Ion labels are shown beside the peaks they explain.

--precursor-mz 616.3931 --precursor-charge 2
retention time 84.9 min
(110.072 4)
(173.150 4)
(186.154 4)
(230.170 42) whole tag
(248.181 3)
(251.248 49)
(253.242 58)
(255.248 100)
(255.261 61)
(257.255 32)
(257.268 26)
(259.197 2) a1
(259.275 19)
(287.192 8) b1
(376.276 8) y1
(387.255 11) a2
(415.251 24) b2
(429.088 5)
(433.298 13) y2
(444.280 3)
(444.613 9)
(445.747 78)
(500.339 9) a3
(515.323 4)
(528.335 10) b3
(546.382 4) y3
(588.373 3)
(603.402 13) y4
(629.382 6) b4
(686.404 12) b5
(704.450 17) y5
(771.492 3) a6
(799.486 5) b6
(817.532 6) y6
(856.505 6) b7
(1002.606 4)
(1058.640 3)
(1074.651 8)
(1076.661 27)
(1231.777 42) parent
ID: [TMT6plex]-GQITGLGK[TMT6plex]
Estimated probability: 99%
Formula: C49[13C]8H100N12[15N]2O15
Monoisotopic mass: 1230.7702 Da
Mass error: +1.2 ppm
Matched intensity: 33%
Cleavages seen: 7 of 7
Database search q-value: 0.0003
Residues the ladder does not order: none

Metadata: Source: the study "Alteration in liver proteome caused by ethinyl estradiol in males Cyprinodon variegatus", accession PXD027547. Biological source: Cyprinodon variegatus. Digestion enzyme: trypsin. MS/MS acquired on LTQ Orbitrap Elite.